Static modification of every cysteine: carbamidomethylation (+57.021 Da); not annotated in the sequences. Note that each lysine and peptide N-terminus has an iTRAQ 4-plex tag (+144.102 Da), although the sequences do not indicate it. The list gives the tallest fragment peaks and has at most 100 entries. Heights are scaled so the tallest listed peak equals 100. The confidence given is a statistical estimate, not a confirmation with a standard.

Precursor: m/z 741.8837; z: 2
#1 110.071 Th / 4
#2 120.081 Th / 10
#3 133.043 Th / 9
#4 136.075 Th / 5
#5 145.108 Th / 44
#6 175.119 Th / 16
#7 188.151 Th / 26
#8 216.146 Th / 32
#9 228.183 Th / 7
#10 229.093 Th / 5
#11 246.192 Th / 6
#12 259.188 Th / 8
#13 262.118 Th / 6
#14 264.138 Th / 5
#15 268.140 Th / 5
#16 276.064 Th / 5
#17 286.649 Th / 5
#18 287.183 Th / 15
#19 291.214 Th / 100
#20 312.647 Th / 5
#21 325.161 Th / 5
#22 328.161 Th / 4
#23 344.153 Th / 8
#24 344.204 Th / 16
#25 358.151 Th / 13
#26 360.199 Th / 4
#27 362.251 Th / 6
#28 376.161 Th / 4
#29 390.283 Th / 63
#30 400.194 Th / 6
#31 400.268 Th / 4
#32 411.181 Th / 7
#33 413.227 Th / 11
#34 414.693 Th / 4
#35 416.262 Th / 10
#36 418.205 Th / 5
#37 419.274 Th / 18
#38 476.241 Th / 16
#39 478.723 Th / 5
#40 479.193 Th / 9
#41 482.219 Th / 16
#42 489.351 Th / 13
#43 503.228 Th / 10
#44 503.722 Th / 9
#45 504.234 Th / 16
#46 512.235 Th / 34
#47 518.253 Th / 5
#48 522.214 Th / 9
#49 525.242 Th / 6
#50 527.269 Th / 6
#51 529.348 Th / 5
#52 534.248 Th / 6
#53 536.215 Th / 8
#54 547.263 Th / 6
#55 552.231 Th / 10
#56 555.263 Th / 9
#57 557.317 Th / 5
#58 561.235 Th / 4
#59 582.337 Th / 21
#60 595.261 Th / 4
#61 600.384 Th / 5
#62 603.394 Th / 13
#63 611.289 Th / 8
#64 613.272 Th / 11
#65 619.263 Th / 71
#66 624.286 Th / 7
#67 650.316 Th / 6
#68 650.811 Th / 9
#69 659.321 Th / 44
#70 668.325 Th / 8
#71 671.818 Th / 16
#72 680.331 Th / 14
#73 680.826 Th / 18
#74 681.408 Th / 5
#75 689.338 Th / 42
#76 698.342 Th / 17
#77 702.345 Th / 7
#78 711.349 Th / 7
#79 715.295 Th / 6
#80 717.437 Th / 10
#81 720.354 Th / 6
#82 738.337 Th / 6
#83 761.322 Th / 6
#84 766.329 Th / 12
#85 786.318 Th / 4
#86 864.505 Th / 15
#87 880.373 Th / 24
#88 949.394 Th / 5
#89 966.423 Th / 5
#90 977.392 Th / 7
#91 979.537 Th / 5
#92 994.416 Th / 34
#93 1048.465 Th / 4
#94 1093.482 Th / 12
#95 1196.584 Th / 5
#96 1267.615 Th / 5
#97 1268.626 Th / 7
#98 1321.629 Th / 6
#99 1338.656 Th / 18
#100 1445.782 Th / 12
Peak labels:
120.081	immonium F
133.043	immonium C(cam)
145.108	intact tag
188.151	a(1)
216.146	b(1)
229.093	internal NN
259.188	a(2)
262.118	internal FN
276.064	internal CD
287.183	b(2)
291.214	y(1)
328.161	internal NNV
344.204	b(3)
376.161	internal FNN
390.283	y(2)
476.241	a(4)
489.351	y(3)
504.234	b(4)
603.394	y(4)
619.263	b(5)
717.437	y(5)
738.337	a(6)
766.329	b(6)
864.505	y(6)
880.373	b(7)
966.423	a(8)
977.392	b(8)-NH3
979.537	y(7)
994.416	b(8)
1093.482	b(9)
1196.584	y(9)
1267.615	y(10)
1268.626	y(10) isotope
Ranked matches: {"AAGCDFNNVVK": 0.99}
Formula: C58[13C]6H103N17[15N]2O19S | Mass error: -0.8 ppm | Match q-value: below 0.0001 | Organism: Mus musculus | Observed mass: 1481.753 Da | Residues the ladder does not order: none

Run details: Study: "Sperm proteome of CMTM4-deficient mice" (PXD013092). Species of origin: Mus musculus. Sample details: material: sperm; itraq mix: Cmtm4 knockout and wild type. Digestion enzyme: trypsin. Acquired on Q Exactive.